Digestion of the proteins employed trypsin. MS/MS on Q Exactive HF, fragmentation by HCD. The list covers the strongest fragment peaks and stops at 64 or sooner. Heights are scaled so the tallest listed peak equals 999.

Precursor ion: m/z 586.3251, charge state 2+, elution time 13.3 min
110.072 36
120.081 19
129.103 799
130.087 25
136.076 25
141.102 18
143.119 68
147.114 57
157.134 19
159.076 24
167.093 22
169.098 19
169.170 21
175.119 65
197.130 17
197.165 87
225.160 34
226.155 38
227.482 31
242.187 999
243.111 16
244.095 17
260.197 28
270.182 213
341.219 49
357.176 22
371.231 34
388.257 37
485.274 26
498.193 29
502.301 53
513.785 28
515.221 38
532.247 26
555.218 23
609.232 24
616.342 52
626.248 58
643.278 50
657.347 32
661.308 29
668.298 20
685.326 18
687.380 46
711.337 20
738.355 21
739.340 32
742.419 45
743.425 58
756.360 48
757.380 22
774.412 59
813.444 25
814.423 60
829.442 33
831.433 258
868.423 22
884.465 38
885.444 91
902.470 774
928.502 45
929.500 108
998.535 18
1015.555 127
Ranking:
1) (+57.02)-VIAGSANNQLK - 0.80
Measured neutral mass: 1170.636 Da
Annotated peaks: 129.103 a1 | 130.087 y1-NH3 | 147.114 y1 | 159.076 int. SA | 242.187 a2 | 243.111 int. NQ | 260.197 y2 | 270.182 b2 | 341.219 b3 | 371.231 y3-NH3 | 388.257 y3 | 485.274 b5 | 502.301 y4 | 616.342 y5 | 687.380 y6 | 757.380 y7-NH3 | 774.412 y7 | 831.433 y8 | 884.465 y9-H2O | 885.444 y9-NH3 | 902.470 y9 | 998.535 y10-NH3 | 1015.555 y10